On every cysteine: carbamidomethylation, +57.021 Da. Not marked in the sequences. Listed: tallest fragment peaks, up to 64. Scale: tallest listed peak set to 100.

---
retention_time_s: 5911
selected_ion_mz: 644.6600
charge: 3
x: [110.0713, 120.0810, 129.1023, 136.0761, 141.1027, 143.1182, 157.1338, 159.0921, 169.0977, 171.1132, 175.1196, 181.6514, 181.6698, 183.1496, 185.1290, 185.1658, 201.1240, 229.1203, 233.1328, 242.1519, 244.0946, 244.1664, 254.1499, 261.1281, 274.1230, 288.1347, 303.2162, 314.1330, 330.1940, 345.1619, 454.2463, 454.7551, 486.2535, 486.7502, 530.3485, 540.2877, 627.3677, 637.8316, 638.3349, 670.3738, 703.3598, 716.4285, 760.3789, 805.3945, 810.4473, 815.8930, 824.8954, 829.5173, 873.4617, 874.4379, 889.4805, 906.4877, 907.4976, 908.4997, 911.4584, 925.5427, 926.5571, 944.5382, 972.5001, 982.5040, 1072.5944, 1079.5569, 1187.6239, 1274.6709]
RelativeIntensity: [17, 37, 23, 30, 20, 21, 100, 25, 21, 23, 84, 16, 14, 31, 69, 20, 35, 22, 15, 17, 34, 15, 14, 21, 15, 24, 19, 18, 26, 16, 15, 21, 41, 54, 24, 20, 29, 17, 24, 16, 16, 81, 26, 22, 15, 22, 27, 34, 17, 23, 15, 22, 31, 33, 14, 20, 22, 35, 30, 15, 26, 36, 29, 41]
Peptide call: ALVENMSDQDIWNLKR (confidence 0.99)
Modified residues: none; Molecular formula: C83H134N24O27S; Calculated monoisotopic mass: 1930.9571 Da; Explained intensity: 41%; Bonds covered: 13 of 15; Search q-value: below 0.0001; Source protein: Pyruvate dehydrogenase E1 component (aceE, P9WIS9); Location: 376-391; Measured neutral mass: 1930.958 Da
Assigned peaks:
- 157.1338: a2
- 159.0921: immonium W
- 175.1196: y1
- 185.1290: b2
- 303.2162: y2
- 530.3485: y4
- 637.8316: y10^2
- 638.3349: y10^2 13C
- 703.3598: y11^2
- 716.4285: y5
- 760.3789: y12^2
- 815.8930: y13-H2O^2
- 824.8954: y13^2
- 829.5173: y6
- 874.4379: y14^2
- 944.5382: y7
- 1072.5944: y8
- 1187.6239: y9
- 1274.6709: y10

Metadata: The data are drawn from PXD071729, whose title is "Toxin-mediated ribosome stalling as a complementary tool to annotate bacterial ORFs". The analysed material came from Mycobacterium tuberculosis H37Rv. Protein cleavage by trypsin. Mass spectrometer used: Orbitrap Eclipse.